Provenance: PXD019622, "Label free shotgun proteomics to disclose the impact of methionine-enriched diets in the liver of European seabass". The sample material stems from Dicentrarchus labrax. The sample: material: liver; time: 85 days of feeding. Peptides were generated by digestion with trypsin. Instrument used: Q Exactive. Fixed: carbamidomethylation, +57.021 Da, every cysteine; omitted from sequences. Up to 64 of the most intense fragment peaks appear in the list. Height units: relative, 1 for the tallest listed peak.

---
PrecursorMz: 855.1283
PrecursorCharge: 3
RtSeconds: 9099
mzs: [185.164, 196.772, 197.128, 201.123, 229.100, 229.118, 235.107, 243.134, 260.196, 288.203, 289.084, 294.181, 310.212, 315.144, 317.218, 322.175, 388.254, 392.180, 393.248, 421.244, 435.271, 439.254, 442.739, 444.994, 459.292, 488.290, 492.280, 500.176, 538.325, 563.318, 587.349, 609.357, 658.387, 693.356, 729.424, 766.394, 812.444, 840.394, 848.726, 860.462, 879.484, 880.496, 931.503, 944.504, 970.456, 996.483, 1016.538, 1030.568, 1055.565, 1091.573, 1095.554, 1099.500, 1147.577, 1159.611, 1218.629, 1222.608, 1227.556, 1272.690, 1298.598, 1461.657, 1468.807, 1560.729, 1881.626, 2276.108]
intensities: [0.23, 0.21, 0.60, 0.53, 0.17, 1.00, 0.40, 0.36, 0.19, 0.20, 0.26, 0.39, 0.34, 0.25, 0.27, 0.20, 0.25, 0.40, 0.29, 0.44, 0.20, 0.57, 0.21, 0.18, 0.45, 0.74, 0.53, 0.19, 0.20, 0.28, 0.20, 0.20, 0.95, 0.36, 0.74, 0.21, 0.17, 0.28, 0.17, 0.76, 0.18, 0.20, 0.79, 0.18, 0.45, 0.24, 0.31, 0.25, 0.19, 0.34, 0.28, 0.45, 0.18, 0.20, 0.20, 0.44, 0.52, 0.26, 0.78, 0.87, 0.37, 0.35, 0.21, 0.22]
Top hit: VEYMFGIVGVPVIEVAMAAQAAGIK (prob. 99%)
Mods: none
Theoretical neutral mass: 2562.3590 Da
Mass error: +1.6 ppm
Observed mass: 2562.363 Da
Order not shown by the fragments: V1-E2, M4-I7, V8-G9, P11-V12, I24-K25
Marked peaks: 260.20 [y2], 317.22 [y3], 388.25 [y4], 459.29 [y5], 587.35 [y6], 294.18 [y6^2+], 658.39 [y7], 729.42 [y8], 860.46 [y9], 931.50 [y10], 1030.57 [y11], 1159.61 [y12], 1272.69 [y13], 1468.81 [y15], 229.12 [b2], 392.18 [b3], 840.39 [b7], 996.48 [b9], 1095.55 [b10], 201.12 [a2], 310.21 [int. PVI], 439.25 [int. PVIE], 538.33 [int. PVIEV], 609.36 [int. PVIEVA]